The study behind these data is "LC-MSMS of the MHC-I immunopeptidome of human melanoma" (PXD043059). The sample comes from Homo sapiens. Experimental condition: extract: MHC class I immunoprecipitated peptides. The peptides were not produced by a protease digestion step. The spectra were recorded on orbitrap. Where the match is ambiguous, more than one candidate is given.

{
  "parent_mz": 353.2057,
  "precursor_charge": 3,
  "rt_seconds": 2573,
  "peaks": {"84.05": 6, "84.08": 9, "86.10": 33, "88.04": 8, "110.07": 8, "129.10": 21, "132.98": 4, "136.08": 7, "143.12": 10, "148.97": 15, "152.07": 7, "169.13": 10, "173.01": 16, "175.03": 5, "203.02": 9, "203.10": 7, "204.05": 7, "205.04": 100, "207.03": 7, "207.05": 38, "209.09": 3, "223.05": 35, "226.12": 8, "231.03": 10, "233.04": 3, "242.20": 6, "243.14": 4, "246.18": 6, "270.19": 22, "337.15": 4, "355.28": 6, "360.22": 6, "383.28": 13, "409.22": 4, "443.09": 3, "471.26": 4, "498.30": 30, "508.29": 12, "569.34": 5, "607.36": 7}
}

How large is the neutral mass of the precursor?
Take the m/z, subtract 1.00728, multiply what remains by 3, and you get 1056.595 Da.

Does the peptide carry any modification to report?
No, none to report.

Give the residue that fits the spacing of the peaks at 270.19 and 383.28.
Gap 113.09: leucine or isoleucine (L/I), residue mass 113.08.

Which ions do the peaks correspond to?
  84.05 imm(E-H2O)
  84.08 imm(K-NH3)
  86.10 imm(L/I)
  88.04 imm(D)
  242.20 a2
  246.18 y2
  270.19 b2
  355.28 a3
  360.22 y3
  383.28 b3
  471.26 y4-H2O
  498.30 b4
  569.34 b5

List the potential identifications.
RLLDAENKV
Conf.: almost certain
Alternatives: none close

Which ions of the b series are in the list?
b2, b3, b4 and b5.

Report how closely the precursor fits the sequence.
The error is +2.4 ppm, given a calculated m/z of 353.2049.